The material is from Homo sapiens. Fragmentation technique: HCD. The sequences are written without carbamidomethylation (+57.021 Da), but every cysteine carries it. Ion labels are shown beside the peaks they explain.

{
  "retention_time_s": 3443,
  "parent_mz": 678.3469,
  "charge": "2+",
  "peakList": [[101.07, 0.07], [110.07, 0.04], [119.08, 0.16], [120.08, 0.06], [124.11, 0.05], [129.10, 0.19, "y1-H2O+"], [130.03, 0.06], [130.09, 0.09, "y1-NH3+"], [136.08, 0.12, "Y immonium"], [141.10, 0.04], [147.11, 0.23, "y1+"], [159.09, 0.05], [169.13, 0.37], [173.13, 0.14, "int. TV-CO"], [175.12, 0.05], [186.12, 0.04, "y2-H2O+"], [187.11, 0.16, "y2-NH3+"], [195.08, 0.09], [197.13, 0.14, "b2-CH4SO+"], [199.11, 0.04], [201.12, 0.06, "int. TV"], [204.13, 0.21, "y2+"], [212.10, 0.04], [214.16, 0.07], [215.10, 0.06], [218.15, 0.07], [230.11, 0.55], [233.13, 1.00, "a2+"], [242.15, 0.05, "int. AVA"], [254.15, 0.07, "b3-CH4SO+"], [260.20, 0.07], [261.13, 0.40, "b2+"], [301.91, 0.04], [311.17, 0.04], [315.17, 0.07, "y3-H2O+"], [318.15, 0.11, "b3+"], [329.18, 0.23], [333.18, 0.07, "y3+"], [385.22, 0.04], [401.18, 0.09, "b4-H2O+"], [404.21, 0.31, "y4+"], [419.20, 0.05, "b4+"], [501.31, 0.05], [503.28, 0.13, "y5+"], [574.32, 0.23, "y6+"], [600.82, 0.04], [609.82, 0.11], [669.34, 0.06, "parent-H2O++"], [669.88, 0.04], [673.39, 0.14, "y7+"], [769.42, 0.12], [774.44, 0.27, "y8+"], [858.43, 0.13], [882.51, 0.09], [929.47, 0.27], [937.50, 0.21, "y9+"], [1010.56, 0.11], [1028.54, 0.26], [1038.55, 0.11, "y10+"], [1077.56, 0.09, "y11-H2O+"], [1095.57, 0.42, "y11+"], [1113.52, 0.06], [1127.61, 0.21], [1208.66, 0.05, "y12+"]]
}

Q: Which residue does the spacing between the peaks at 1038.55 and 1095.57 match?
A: Observed difference: 57.02. Matching residue: glycine (G). Residue mass: 57.02.

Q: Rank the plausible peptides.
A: M(+15.99)LGTYTVAVAEGK
Probability: 99%

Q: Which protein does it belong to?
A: Alpha-2-macroglobulin-like protein 1 (A2ML1, A8K2U0), residues 192 to 204.